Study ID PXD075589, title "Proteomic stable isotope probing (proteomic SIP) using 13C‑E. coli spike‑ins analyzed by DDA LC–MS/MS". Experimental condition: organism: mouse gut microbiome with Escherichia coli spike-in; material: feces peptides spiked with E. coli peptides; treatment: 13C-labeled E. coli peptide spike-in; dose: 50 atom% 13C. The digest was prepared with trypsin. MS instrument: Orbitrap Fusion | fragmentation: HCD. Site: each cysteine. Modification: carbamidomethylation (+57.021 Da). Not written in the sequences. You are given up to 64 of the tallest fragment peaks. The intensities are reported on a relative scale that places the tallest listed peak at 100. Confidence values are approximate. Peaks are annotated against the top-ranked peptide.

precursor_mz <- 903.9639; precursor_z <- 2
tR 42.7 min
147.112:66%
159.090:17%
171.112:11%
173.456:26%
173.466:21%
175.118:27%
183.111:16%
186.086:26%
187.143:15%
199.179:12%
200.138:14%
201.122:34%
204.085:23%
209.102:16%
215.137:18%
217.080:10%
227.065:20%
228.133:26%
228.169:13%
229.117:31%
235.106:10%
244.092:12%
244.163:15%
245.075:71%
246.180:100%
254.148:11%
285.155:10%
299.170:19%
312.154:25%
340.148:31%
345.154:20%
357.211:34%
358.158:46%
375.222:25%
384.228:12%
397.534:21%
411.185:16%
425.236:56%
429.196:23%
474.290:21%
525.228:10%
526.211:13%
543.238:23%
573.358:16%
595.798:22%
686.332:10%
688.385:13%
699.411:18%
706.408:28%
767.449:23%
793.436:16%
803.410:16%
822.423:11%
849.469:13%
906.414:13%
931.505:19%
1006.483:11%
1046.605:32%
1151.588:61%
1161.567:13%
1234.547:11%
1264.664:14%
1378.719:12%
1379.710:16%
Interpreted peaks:
y1	147.11
internal-LG	171.11
internal-AN	186.09
internal-NL-CO	200.14
internal-DI-CO	201.12
a2	217.08
b2-H2O	227.07
internal-NL	228.13
y2-H2O	228.17
internal-DI	229.12
b2	245.08
y2	246.18
internal-NLG	285.16
internal-IAN	299.17
b3-H2O	340.15
y3-H2O	357.21
b3	358.16
y3	375.22
b4-H2O	411.19
b4	429.20
y4	474.29
b5-H2O	525.23
b5-NH3	526.21
b5	543.24
y5	573.36
y6	688.39
y7	803.41
y8	931.51
y10	1151.59
b11	1234.55
y11	1264.66
y12	1378.72
Match: EDIANLGYKDDVVEVK
Assignment confidence: 0.99
Mods: none
Chemical formula: C79H127N19O29
Calculated mass: 1805.9047 Da
Share of listed intensity explained: 59%
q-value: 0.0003
Measured neutral mass: 1805.913 Da
Order not fixed by the main ion series: E1-D2, G7-Y8